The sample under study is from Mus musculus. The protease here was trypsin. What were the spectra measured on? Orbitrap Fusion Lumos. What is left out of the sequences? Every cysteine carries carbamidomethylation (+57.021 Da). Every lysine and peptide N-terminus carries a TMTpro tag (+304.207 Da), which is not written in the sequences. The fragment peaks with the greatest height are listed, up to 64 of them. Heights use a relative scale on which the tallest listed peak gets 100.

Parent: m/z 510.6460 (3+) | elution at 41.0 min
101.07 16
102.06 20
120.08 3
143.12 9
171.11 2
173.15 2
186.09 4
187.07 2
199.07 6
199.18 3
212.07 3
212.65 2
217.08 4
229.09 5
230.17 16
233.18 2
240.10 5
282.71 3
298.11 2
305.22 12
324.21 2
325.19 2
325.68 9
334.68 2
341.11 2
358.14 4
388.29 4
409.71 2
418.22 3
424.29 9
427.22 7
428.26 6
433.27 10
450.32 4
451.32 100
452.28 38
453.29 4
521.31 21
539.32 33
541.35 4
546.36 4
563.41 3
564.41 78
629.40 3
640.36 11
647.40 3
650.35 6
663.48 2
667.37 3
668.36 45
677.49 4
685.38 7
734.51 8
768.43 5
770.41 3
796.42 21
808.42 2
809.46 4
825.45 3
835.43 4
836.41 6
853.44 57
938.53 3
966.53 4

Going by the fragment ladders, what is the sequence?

Given a precursor m/z of 510.6460 and a charge of 3+, the neutral mass equals 1528.916 Da.

y ladder as read from the C-terminus, with water plus a proton (19.018) as the base:
y1 451.32: +432.30 = K(+304.21)
y2 564.41: +113.09 = L/I
y3 677.49: +113.08 = L/I
y4 734.51: +57.02 = G
From the last y ion to the whole peptide (MH+): 795.41 = an unread stretch

Beginning at a proton (1.007), read the b ions from the N-terminus:
b2 539.32: +538.31 = a gap consistent with A + Y, or F + S, or H + P, after taking off the terminal +304.21
b3 668.36: +129.04 = E
b4 796.42: +128.06 = Q
b5 853.44: +57.02 = G
b6 966.53: +113.09 = L/I
The last b ion falls 545.38 short of MH+ minus water, which corresponds to a gap consistent with K(+304.21) + L/I

These singly charged ions give only part of the sequence: {538.31}EQGLLK. Read L as L or I.

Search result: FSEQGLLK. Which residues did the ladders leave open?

(tmtpro)-FS accounts for the 538.31 gap (calc. 538.308).
Total: 1528.911 Da calculated, 1528.916 Da from the precursor.

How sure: 99%
Peak identities:
  101.07 immonium Q
  102.06 immonium E
  120.08 immonium F
  143.12 int. GL-CO
  171.11 int. GL
  186.09 int. QG
  199.07 int. SE-H2O
  217.08 int. SE
  282.71 y2++
  305.22 tag ion
  424.29 a1
  451.32 y1
  521.31 b2-H2O
  539.32 b2
  564.41 y2
  640.36 a3
  650.35 b3-H2O
  668.36 b3
  677.49 y3
  734.51 y4
  768.43 a4
  796.42 b4
  825.45 a5
  835.43 b5-H2O
  836.41 b5-NH3
  853.44 b5
  938.53 a6
  966.53 b6